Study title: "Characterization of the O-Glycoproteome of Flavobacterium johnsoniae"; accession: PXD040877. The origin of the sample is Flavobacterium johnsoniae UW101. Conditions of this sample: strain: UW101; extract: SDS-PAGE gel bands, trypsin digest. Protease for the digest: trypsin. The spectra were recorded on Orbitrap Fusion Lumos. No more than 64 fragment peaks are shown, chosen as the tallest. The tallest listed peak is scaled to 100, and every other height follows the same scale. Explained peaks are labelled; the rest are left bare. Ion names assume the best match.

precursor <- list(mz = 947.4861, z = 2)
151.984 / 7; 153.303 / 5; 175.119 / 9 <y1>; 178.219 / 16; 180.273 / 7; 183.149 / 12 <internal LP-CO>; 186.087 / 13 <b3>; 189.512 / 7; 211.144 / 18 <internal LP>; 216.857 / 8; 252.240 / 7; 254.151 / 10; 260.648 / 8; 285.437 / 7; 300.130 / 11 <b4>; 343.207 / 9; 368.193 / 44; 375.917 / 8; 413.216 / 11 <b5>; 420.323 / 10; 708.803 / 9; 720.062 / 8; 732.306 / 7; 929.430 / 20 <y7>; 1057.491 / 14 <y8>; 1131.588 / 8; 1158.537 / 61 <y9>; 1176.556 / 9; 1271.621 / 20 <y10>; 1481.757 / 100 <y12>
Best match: GGANLPLITQNFNTMFR (prob. 0.99)
Modifications: none | Calculated monoisotopic mass: 1892.9567 Da | Backbone bonds with an ion: 8 of 16 | Order not fixed by the main ion series: G1-A3, P6-L7, N11-F16